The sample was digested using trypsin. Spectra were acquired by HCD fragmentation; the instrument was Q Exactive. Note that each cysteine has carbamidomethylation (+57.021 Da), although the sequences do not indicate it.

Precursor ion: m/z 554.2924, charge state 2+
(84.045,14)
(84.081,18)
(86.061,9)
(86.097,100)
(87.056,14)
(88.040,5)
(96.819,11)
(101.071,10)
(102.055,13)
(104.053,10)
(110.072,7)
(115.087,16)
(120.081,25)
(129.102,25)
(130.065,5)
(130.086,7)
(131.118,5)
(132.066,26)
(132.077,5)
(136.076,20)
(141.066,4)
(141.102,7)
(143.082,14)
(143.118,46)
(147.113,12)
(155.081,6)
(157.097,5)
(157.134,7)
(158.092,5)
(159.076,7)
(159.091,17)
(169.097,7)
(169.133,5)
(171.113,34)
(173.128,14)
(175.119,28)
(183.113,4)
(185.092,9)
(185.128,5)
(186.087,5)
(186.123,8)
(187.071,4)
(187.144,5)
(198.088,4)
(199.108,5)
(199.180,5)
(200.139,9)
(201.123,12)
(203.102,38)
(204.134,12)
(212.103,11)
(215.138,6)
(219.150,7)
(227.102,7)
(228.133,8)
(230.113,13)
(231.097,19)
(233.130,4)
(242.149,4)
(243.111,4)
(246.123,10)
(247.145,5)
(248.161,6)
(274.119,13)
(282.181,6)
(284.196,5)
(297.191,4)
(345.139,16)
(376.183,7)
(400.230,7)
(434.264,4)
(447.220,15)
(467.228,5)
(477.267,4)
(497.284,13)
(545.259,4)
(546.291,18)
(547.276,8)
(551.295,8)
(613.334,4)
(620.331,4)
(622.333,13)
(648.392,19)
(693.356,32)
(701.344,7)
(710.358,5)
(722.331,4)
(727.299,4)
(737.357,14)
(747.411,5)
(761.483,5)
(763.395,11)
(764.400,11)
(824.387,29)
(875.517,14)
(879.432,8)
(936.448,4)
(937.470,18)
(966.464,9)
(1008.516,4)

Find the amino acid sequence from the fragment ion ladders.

The precursor is at m/z 554.2924, its charge is 2+, and its neutral mass is 1106.570 Da.

From the C-terminus, the y series, with water plus one proton (19.018) as its origin:
y1 175.119: +156.101 = R
y? 551.295: +376.176 = a gap that this step does not resolve
y? 622.333: +71.038 = A
y? 737.357: +115.024 = D
y? 824.387: +87.030 = S
y? 937.470: +113.083 = L/I
y? 1008.516: +71.046 = A
Interval from the last y ion to the full peptide (MH+): 99.06 = V

The b series goes from the N-terminus, and its starting value is a proton (1.007):
b2 171.113: +170.106 = a gap that fits A + V, or G + L/I (order open)
b3 284.196: +113.083 = L/I

Together the steps give VALSDA(376.176 Da)R, with each open stretch written as its mass. Each L may be isoleucine.

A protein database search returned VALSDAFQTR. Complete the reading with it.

376.176: FQT, 376.175 by calculation
The whole peptide comes to 1106.572 Da, against 1106.570 measured.

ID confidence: 99%
Fragment assignments: imm(Q-NH3) 84.05; imm(L/I) 86.10; imm(D) 88.04; imm(Q) 101.07; imm(F) 120.08; a2 143.12; y1-NH3 158.09; b2 171.11; y1 175.12; b3 284.20; y4 551.30; y5 622.33; y6 737.36; y7 824.39; y8 937.47; y9 1008.52